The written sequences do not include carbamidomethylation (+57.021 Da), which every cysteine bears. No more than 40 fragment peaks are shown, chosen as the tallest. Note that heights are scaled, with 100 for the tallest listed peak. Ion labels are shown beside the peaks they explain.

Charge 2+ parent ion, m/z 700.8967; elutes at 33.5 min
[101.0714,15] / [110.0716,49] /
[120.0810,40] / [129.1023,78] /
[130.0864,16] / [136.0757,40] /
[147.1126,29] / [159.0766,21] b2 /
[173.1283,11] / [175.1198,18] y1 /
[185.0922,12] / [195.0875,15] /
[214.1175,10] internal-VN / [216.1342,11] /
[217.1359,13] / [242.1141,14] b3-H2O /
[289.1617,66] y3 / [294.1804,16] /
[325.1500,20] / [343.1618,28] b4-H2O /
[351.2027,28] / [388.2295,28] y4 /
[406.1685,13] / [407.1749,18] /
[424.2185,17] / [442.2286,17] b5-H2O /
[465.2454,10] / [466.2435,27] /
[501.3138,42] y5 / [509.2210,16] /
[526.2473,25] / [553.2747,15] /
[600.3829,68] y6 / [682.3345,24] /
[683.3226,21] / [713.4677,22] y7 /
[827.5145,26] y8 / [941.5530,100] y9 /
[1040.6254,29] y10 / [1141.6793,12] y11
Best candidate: TGTTVNNIVLVGGR - 0.99
Mods: none
Calculated monoisotopic mass: 1399.7783 Da
Mass error: +0.4 ppm
From protein: FHA domain family protein (QR46_0401, A0A132P0P4)
Taxon: Giardia duodenalis
Observed mass: 1399.779 Da
Order taken from the database: T1-G2

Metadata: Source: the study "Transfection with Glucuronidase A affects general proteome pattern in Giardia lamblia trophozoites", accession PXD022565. Sample organism: Giardia duodenalis assemblage B. Cleaved with trypsin. How were the spectra acquired? On Q Exactive HF, using HCD.